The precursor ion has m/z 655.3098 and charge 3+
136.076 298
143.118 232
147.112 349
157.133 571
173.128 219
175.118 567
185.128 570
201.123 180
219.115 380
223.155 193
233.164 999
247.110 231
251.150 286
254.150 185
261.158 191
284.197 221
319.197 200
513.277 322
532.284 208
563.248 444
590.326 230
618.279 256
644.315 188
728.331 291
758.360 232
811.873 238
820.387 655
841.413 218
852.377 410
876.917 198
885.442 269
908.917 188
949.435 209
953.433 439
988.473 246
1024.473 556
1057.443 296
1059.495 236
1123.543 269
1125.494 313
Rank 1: FLDNRINDAM(ox)NMGHTAK (99%)
Modifications: oxidation on M10; Calculated monoisotopic mass: 1962.9040 Da; Precursor mass error: +1.8 ppm; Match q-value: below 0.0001; Residues whose order the peaks leave open: D3-D8, A9-M10, G13-H14, T15-A16
Matched peaks: 147.112 is y1; 201.123 is y2-NH3; 233.164 is a2; 261.158 is b2; 319.197 is y3; 513.277 is y5; 644.315 is y6; 758.360 is y7; 852.377 is y15²⁺; 876.917 is y16-CH4SO²⁺; 908.917 is y16²⁺; 988.473 is b8

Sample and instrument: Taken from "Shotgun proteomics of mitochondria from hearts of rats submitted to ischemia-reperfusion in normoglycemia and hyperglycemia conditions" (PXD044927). organism=Rattus norvegicus. Study of how hyperglycemia affects heart sensitivity to ischemia-reperfusion. Isolated rat hearts were perfused ex vivo with normoglycemic or hyperglycemic Krebs-Henseleit buffer and submitted to ischemia-reperfusion, and cardiac mitochondria were analysed by label-free shotgun proteomics. Recorded for this sample: material: cardiac mitochondria; treatment: ex vivo ischemia-reperfusion; medium: hyperglycemic Krebs-Henseleit buffer. Cleaved with trypsin. Instrument = Q Exactive HF.